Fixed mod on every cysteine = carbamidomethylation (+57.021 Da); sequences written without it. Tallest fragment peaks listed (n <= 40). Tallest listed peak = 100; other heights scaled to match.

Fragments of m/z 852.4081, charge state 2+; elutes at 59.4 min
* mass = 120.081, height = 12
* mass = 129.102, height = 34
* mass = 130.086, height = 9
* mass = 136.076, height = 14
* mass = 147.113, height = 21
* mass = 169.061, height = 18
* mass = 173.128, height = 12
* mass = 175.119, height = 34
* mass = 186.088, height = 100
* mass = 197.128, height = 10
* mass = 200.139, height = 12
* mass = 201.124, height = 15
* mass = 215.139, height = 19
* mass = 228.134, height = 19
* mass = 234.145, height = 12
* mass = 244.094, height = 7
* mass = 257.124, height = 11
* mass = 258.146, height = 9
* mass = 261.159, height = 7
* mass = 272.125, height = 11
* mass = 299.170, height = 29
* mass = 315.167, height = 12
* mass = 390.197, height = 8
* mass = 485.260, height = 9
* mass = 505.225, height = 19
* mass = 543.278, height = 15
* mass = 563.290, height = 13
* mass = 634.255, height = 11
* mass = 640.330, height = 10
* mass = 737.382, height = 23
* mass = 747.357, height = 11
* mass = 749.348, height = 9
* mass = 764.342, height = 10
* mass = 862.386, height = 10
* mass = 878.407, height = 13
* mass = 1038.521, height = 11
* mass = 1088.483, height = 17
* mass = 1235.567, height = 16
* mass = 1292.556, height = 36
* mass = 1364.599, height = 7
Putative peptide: GQILSTNQDLEDNEK, 0.99
PTMs: none; Monoisotopic mass: 1702.8010 Da; Explained intensity: 50%; Cleavages seen: 8 of 14; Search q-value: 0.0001; From protein: Putative arf gtpase-activating protein (A0A3Q0KTV1); Position in protein: 247-261; Organism: Schistosoma mansoni; Precursor neutral mass: 1702.802 Da
Identified fragments: b2 (186.09), y11 (1292.56), y1-H2O (129.10), b3 (299.17), y1 (147.11), y4 (505.23), b2-NH3 (169.06), LS internal (201.12), LS-CO internal (173.13), y6 (747.36), y7 (862.39), y1-NH3 (130.09), y2-H2O (258.15), y3 (390.20), QD internal (244.09)

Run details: The sample derives from Schistosoma mansoni. Recorded for this sample: material: male head; time: adult, 45 days after mouse infection; sex: male. Digestion protease: trypsin.